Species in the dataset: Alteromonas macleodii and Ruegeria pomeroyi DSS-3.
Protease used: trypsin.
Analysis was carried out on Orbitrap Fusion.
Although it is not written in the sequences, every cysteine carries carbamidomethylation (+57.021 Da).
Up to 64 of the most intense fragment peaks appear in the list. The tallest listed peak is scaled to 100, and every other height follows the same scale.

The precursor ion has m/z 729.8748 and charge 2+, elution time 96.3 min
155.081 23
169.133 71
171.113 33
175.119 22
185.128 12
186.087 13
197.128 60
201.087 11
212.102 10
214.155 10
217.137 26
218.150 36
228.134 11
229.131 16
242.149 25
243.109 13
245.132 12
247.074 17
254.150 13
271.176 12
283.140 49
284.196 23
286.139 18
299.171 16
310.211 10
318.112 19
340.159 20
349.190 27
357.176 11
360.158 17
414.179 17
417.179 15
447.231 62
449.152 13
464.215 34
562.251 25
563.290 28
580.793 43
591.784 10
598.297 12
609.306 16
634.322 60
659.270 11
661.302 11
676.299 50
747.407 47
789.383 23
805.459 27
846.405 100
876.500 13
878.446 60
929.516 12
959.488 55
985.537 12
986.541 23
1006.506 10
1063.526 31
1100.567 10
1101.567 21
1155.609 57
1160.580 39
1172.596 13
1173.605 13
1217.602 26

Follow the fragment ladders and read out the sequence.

Precursor (2+) at m/z 729.8748: neutral mass 1457.735 Da.

y series read C-terminus first; origin at water plus a proton (19.018):
y2 218.150: +199.132 = tentatively A + K, order unknown
y3 349.190: +131.040 = M
y4 464.215: +115.025 = D
y5 563.290: +99.075 = V
y6 634.322: +71.032 = A
y7 747.407: +113.085 = L/I
y8 878.446: +131.039 = M
y9 1006.506: +128.060 = Q
y10 1063.526: +57.020 = G
y11 1160.580: +97.054 = P
y12 1217.602: +57.022 = G
The whole peptide (MH+) lies 241.14 above the last y ion, matching tentatively L/I + Q, order unknown

Here is the b series, read from the N-terminus and starting from a proton (1.007):
b ion 242.149: +241.142 = tentatively L/I + Q, order unknown
b ion 299.171: +57.022 = G

Combined: (241.142 Da)GPGQMLAVDM(199.132 Da). These steps give only the mass of each gap. Any L could be I.

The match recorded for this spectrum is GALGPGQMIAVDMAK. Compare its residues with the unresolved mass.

GAL accounts for the 241.142 gap (calc. 241.143).
AK accounts for the 199.132 gap (calc. 199.132).
Peptide mass: 1457.737 Da (calculated).

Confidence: almost certain, 99%
Peak labels: 218.15 y2, 349.19 y3, 464.22 y4, 563.29 y5, 634.32 y6, 747.41 y7, 878.45 y8, 1006.51 y9, 1063.53 y10, 1160.58 y11, 580.79 y11++, 1217.60 y12, 609.31 y12++, 242.15 b3, 299.17 b4, 214.16 a3, 271.18 a4, 212.10 internal-GPG, 283.14 internal-PGQ, 284.20 internal-IAV, 286.14 internal-AVD, 318.11 internal-DMA, 340.16 internal-GPGQ, 414.18 internal-PGQM, 417.18 internal-AVDM
Looks chimeric with: IMDMAVQNGAPVIGINDSGGAR (3+), giving 175.12 y1, 245.13 b2, 360.16 b3, 447.23 y5, 661.30 b6, 676.30 y7, 789.38 y8, 846.41 y9, 959.49 y10, 1155.61 y12